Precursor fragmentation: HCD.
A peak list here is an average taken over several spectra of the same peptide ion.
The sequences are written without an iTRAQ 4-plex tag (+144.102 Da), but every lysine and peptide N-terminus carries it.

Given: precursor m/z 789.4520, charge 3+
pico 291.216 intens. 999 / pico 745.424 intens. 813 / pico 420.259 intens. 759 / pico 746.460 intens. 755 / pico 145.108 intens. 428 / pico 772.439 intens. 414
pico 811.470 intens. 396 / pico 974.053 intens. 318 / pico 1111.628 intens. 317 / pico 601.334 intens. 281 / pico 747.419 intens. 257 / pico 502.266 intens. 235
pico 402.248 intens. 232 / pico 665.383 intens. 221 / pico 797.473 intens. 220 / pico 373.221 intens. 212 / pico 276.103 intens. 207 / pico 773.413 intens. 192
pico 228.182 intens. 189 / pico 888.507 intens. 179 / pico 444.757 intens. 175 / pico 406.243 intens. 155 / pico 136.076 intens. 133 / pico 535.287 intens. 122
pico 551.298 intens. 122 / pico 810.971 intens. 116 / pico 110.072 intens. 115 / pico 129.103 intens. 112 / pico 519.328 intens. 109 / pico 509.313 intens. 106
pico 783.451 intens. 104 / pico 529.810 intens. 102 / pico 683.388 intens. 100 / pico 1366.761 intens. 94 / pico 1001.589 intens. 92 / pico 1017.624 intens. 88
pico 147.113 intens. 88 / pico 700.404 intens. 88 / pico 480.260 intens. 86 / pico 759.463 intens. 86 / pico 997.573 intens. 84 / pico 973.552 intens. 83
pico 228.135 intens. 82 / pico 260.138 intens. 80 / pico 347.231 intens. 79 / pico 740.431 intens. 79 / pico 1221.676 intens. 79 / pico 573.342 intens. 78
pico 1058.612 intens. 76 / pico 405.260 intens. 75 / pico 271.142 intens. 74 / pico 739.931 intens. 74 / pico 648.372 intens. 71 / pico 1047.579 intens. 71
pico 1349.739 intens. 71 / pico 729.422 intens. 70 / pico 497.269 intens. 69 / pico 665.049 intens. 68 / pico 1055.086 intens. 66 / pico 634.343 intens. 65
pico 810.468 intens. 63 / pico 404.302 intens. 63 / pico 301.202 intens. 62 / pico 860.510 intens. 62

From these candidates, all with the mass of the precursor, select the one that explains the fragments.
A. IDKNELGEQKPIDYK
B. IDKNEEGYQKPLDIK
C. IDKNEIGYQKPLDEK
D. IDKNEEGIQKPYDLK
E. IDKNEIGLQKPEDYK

IDKNEIGYQKPLDEK, listed as C. Number of matched b and y ions: 12 for A, 10 for B, 23 for C, 10 for D and 12 for E.

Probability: 0.99
Fragment annotation: 291.22 = y1, 420.26 = y2, 535.29 = y3, 648.37 = y4, 745.42 = y5, 1017.62 = y6, 509.31 = y6^2, 573.34 = y7^2, 683.39 = y9^2, 739.93 = y10^2, 997.57 = y13^2, 665.38 = y13^3, 1055.09 = y14^2, 373.22 = b2, 759.46 = b4, 888.51 = b5, 444.76 = b5^2, 1001.59 = b6, 1058.61 = b7, 529.81 = b7^2, 1221.68 = b8, 1349.74 = b9, 811.47 = b10^2, 974.05 = b13^2, 402.25 = y2-H2O, 860.51 = a5, 783.45 = parent-H2O^3, 136.08 = immonium Y, 145.11 = cleaved tag, 740.43 = y10^2 isotope